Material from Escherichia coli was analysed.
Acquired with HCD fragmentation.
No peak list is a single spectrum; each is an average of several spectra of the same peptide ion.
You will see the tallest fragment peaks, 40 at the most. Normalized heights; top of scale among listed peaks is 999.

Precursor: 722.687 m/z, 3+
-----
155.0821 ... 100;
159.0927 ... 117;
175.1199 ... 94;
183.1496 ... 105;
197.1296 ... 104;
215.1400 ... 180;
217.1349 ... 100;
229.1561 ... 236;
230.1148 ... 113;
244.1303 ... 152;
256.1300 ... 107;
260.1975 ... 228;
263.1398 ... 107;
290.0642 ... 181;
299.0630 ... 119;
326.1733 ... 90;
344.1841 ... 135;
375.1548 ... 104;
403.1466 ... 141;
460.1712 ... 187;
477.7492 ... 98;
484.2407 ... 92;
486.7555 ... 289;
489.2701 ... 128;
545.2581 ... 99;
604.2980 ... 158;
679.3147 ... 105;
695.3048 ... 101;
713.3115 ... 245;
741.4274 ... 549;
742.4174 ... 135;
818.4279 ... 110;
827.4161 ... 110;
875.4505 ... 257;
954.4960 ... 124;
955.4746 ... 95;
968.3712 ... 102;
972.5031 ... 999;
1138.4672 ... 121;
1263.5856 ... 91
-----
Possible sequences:
- LTEMGFPC[Dioxidation]IGLPGTIDNDIK (confidence 90%)
Modifications: dioxidation on C8
Molecular formula: C94H152N22O32S2
Calculated mass: 2165.0384 Da
Explained intensity: 51%
Bonds covered: 9 of 19
Protein: ATP-dependent 6-phosphofructokinase isozyme 1 (pfkA, P0A796)
Protein positions: 113-132
Protein's organism: Escherichia coli
Ion assignments: y2 = 260.20 | y4 = 489.27 | y5 = 604.30 | y7 = 818.43 | y8 = 875.45 | y9 = 972.50 | y9++ = 486.76 | b2 = 215.14 | b3 = 344.18 | b6 = 679.31 | y9-H2O = 954.50 | y9-NH3 = 955.47 | y9-H2O++ = 477.75 | b2-H2O = 197.13 | b3-H2O = 326.17 | int PG = 155.08 | int PGT = 256.13 | int PGTID = 484.24